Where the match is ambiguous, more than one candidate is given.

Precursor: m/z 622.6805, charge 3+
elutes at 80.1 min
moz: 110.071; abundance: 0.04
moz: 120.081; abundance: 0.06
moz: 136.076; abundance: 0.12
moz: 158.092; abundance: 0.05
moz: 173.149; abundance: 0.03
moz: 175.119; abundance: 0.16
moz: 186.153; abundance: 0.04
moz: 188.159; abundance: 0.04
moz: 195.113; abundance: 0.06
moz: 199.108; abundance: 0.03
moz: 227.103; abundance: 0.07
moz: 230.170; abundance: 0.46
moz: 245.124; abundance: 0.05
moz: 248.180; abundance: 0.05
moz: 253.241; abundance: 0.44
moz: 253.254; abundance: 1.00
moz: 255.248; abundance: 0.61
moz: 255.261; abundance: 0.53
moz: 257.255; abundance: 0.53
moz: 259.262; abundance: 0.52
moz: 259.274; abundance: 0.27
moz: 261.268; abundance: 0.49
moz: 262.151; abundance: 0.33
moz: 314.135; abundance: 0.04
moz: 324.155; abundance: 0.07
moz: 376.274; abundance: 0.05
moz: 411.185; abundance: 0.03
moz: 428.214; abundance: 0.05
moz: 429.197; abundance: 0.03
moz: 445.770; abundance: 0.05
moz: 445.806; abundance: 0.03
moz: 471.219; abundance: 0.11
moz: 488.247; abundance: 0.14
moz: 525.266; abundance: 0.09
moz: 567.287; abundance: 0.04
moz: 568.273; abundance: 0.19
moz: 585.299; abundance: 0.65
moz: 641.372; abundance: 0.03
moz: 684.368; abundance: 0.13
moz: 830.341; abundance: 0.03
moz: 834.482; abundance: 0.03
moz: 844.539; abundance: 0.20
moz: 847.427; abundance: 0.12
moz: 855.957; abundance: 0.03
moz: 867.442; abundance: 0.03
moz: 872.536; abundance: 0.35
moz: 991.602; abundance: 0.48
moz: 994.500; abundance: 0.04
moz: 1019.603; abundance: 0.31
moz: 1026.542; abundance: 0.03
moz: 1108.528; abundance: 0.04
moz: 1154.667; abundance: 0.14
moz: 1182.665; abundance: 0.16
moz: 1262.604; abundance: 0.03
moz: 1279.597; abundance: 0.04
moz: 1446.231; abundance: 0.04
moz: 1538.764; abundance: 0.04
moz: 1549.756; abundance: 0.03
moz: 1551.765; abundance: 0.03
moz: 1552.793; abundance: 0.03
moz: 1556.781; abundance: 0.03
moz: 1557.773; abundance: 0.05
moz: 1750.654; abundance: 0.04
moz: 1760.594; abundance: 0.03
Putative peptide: (tmt)-K(tmt)GNNFYVPPESR (0.99)
Mods: a TMT 6/10/11-plex tag on the N-terminus and a TMT 6/10/11-plex tag on K1
Molecular formula: C79[13C]8H134N20[15N]2O23
Mass error: -0.2 ppm
Explained intensity: 44%
Bonds covered: 8 of 11
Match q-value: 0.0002
Source protein: Large ribosomal subunit protein uL30 (MGAL_10B033177, A0A8B6E6I0)
Location: 85-96
Neutral mass: 1865.020 Da
Residues the ladder does not order: G2-N4, P9-E10
Annotated peaks: [(175.119, "y1"), (262.151, "y2"), (488.247, "y4"), (585.299, "y5"), (684.368, "y6"), (847.427, "y7"), (994.500, "y8"), (1279.597, "y11"), (872.536, "b4"), (1019.603, "b5"), (1182.665, "b6"), (641.372, "b7^2"), (158.092, "y1-17"), (245.124, "y2-17"), (471.219, "y4-17"), (567.287, "y5-18"), (568.273, "y5-17"), (844.539, "a4"), (991.602, "a5"), (1154.667, "a6"), (314.135, "int(PES)"), (324.155, "int(PPE)"), (411.185, "int(PPES)"), (120.081, "imm(F)"), (136.076, "imm(Y)"), (230.170, "intact tag")]

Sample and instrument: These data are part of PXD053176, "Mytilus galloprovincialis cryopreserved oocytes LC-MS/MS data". Sample from Mytilus galloprovincialis. Sample conditions: material: oocytes; multiplexed conditions: seawater control, DMSO 1.5 M, ethylene glycol 1.5 M, each cryoprotectant with flash freezing or monitored slow freezing; fraction: 6. Enzyme used for proteolysis: trypsin. MS instrument: LTQ Orbitrap Elite.